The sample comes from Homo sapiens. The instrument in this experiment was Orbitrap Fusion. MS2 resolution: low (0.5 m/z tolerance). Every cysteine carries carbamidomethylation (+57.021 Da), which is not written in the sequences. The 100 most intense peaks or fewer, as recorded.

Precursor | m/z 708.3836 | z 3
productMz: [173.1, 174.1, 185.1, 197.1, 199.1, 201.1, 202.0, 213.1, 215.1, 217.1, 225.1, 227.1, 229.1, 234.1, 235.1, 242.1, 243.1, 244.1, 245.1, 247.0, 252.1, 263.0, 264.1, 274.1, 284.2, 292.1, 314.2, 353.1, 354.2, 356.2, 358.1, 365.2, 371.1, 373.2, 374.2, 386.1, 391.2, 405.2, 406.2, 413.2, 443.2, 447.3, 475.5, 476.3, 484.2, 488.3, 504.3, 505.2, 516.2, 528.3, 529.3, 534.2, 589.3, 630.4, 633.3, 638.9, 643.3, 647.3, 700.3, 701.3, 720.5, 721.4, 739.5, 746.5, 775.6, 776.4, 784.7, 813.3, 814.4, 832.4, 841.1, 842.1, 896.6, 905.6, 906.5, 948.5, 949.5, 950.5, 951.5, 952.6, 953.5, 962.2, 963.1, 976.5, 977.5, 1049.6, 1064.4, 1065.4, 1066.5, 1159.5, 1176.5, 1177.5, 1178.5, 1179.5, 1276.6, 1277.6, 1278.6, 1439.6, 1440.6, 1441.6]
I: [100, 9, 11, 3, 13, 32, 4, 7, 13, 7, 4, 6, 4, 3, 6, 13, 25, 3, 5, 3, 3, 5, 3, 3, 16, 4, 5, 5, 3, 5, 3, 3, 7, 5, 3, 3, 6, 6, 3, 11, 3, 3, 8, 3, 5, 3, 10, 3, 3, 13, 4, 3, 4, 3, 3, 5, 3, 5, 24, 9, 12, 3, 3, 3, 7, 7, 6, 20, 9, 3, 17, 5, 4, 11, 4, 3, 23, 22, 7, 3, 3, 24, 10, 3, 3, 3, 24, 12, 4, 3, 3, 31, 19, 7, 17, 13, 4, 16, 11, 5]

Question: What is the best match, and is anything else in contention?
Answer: TVLELQYVLDK[Label:13C(6)15N(2)]LGDDEVR[Label:13C(6)15N(4)]
Match confidence: 0.99

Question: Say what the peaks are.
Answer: a2 173.1, y1 185.1, b2 201.1, y2 284.2, b3 314.2, y3 413.2, b4 443.2, y4 528.3, y4 isotope 529.3, y10++ 589.3, y11++ 638.9, y5 643.3, y6 700.3, y6 isotope 701.3, y12++ 720.5, y7 813.3, y7 isotope 814.4, y14++ 841.1, y15++ 905.6, y8 949.5, y16++ 962.2, y9 1064.4, y9 isotope 1065.4, y10 1177.5, y10 isotope 1178.5, y11 1276.6, y11 isotope 1277.6, y12 1439.6, y12 isotope 1440.6

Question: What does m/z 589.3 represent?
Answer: For m/z 589.3, the assignment is y10++: the last 10 residues (LDKLGDDEVR), charge 2+.

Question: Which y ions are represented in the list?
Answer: y1, y2, y3, y4, y5, y6, y7, y8, y9, y10, y11, y12, y14, y15 and y16.

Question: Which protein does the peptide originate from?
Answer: Caprin-1 (CAPRIN1, Q14444), residues 148 to 165.

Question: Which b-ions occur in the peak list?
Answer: b2, b3 and b4.